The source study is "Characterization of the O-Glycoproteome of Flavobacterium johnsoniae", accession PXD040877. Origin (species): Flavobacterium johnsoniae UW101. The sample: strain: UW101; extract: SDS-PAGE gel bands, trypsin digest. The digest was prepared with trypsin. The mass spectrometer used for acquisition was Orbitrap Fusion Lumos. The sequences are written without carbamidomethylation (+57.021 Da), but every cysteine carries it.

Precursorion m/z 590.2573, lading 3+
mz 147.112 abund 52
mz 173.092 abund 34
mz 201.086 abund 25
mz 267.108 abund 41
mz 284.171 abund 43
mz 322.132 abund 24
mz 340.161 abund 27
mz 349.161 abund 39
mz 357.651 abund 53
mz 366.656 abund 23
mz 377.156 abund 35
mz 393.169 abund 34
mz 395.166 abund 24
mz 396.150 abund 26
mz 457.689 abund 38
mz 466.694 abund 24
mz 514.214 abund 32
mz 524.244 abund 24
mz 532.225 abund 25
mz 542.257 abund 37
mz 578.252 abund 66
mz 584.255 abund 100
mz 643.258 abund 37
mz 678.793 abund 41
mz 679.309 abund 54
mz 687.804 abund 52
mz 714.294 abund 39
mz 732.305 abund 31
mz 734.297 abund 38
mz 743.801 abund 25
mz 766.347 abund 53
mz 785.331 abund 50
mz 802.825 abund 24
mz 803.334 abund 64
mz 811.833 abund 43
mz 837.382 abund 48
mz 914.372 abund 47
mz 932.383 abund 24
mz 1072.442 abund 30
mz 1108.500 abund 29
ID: EAGHHEAAEASHEEHK, very strong, 99%
Molecular formula: C72H105N25O28 | Calculated mass: 1767.7561 Da | Precursor error: -3.4 ppm | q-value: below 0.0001 | Stretches of unproven order: E1-A2, G3-H4
What each peak is:
y1 +K	147.112
y2 +H	284.171
y4 +EE	542.257
y5 +H	679.309
y5^2	340.161
y6 +S	766.347
y7 +A	837.382
y10 +AAE	1108.500
y12^2 +HE	687.804
b2 +EA	201.086
b4 +GH	395.166
b5 +H	532.225
b7 +EA	732.305
b7^2	366.656
b8 +A	803.334
b9 +E	932.383
b9^2	466.694
b15^2	811.833
y4-H2O	524.244
b4-H2O	377.156
b5-H2O	514.214
b6-H2O	643.258
b6-H2O^2	322.132
b7-H2O	714.294
b7-H2O^2	357.651
b8-H2O	785.331
b8-H2O^2	393.169
b9-H2O	914.372
b9-H2O^2	457.689
b11-H2O	1072.442
b14-H2O^2	734.297
b15-H2O^2	802.825
a2	173.092
p-H2O^3	584.255
int HE	267.108
int HEE	396.150